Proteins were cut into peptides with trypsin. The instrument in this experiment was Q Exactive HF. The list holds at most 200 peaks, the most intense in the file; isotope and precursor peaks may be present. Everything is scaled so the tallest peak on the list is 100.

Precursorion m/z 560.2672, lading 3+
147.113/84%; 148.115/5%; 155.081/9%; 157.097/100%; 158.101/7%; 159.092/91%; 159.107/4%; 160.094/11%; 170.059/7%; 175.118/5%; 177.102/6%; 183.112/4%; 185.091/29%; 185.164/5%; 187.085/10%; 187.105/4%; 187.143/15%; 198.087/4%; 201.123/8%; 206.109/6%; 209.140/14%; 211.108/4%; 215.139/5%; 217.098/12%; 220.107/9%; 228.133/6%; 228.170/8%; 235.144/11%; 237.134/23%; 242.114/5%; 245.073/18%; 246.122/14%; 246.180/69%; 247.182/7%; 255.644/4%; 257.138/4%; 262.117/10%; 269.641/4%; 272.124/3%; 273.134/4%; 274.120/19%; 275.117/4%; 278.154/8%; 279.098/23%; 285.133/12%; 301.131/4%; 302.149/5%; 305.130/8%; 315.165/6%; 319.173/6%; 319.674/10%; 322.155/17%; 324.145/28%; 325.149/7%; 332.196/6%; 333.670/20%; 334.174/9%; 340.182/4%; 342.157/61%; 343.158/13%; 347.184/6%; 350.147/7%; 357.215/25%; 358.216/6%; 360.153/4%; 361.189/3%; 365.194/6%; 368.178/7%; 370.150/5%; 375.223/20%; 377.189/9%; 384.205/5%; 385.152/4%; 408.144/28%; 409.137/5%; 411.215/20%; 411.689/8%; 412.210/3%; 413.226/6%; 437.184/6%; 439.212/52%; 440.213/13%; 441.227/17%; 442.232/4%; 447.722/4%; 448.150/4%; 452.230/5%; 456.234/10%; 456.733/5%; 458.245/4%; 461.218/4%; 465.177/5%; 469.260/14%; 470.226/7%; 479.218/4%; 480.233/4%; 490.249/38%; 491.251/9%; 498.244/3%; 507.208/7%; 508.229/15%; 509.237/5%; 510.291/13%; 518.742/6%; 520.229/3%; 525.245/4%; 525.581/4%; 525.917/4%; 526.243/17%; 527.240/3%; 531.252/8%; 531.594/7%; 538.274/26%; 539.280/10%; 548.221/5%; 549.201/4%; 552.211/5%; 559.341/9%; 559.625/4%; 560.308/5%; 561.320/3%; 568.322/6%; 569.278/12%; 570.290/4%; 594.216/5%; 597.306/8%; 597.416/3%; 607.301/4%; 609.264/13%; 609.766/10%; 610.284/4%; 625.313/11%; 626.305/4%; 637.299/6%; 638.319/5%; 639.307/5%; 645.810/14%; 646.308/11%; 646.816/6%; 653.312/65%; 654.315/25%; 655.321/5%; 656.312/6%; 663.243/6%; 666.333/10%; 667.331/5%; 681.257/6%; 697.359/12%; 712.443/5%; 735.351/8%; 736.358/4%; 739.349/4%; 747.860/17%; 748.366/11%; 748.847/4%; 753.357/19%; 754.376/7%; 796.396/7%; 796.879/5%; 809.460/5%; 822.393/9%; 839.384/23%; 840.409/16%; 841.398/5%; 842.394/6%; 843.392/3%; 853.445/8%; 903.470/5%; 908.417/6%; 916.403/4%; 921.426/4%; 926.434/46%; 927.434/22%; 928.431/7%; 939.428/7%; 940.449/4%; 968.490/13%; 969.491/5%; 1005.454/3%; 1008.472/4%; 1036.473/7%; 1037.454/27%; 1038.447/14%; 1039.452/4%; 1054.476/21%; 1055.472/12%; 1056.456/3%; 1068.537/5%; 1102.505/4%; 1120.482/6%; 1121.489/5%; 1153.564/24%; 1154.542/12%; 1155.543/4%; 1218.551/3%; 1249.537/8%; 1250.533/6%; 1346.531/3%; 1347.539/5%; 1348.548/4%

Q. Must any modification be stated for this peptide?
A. No modification to report.

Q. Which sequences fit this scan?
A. SPGFHVQSWYDEVK [very strong, 99%]

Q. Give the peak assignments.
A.
ion	m/z
a2	157.097
immonium W	159.092
y1	147.113
y2	246.180
y5	653.312
internal-GFH	342.157
internal-PGFH	439.212
y7	926.434
y4	490.249
b2	185.091
y8-NH3	1037.454
internal-PGFHV	538.274
y3-H2O	357.215
y5 iso1	654.315
y9	1153.564
internal-HV	237.134
internal-YD	279.098
y6	839.384
y7 iso1	927.434
y8	1054.476
y3	375.223
b7	753.357
internal-SW	274.120
internal-GFHV	441.227
b5	526.243
y12²⁺	747.860
internal-WY-CO	322.155
b8	840.409
b5-H2O	508.229
internal-HV-CO	209.140
internal-SW-CO	246.122
y10²⁺	645.810
internal-PGFH iso1	440.213
internal-GFH iso1	343.158
internal-FH	285.133
y8 iso1	1055.472
y12²⁺ iso1	748.366
immonium W iso1	160.094
y10²⁺ iso1	646.308
b6	625.313
internal-PGFHVQ	666.333
internal-PGFHV iso1	539.280
b7²⁺	377.189
y4 iso1	491.251
b8-H2O	822.393
internal-PG	155.081
y13³⁺	531.252
b7-H2O	735.351
y2-H2O	228.170
y6-NH3²⁺	411.689
b7-H2O²⁺	368.178
y2 iso1	247.182
internal-YDEV	507.208
y8-H2O	1036.473
y13²⁺	796.396
a2 iso1	158.101
y7 iso2	928.431
internal-WY	350.147
y8-H2O²⁺	518.742
internal-VQS	315.165
y7-H2O	908.417
y10²⁺ iso2	646.816
y3-H2O iso1	358.216
internal-HVQ	365.194
internal-VQ	228.133
y10-NH3²⁺	637.299
internal-SWY	437.184
internal-FHV	384.205
internal-WYD	465.177
y5 iso2	655.321
internal-WYDE	594.216
b3	242.114
internal-PGFHVQ iso1	667.331
internal-PGF	302.149
b5-H2O iso1	509.237
y1 iso1	148.115
internal-SWYD	552.211
internal-FH-CO	257.138
b6-H2O	607.301
y12-NH3²⁺	739.349
internal-GFHV iso1	442.232
b7-H2O iso1	736.358
b9-H2O	1008.472
a5	498.244